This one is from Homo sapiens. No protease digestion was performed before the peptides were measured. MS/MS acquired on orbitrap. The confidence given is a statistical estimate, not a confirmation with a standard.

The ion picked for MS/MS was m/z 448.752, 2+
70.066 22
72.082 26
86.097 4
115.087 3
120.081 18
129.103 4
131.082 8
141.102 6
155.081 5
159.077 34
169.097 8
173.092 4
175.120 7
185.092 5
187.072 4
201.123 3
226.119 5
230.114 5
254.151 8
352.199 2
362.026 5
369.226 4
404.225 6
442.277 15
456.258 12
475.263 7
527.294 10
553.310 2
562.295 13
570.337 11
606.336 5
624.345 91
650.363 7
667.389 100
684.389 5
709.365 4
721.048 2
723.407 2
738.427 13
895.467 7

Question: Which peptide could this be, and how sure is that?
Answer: SAAPQGPLR (very high, 99%)

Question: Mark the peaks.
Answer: y6 (667.389), b2 (159.077), imm(P) (70.066), y4 (442.277), y7 (738.427), y5 (570.337), a2 (131.082), int AP (169.097), y6-NH3 (650.363), y1 (175.120), int AP-CO (141.102), b3 (230.114), int GP (155.081), int PQ (226.119), imm(L/I) (86.097), y5-NH3 (553.310)

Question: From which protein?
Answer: E1A-binding protein p400 (EP400, Q96L91), residues 1495 to 1503.

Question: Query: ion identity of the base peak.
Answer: Identity of m/z 667.389: y6 - the last 6 residues (PQGPLR), charge 1+.

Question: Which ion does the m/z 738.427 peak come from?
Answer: The peak at m/z 738.427 is y7: the last 7 residues (APQGPLR), charge 1+.